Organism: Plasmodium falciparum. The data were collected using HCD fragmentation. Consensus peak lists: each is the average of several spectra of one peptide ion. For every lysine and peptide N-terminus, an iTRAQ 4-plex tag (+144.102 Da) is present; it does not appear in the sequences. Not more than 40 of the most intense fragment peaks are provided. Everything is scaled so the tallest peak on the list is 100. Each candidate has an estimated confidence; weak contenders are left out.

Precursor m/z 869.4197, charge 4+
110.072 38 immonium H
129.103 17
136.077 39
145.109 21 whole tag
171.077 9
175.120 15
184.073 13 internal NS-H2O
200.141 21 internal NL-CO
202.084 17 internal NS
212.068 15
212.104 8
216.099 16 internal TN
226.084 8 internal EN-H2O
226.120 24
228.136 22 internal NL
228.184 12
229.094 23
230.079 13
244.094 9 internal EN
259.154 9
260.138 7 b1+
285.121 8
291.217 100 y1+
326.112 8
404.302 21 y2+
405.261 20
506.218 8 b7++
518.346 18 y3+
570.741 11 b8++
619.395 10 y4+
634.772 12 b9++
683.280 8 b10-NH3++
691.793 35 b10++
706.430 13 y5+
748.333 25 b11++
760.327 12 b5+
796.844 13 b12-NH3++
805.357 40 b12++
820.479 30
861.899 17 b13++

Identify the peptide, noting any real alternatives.
DQENEHNEQNLNINSTNITNSTNSTNIK
Confidence: 0.99

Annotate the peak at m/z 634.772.
The peak at m/z 634.772 is b9++: the first 9 residues (DQENEHNEQ), charge 2+.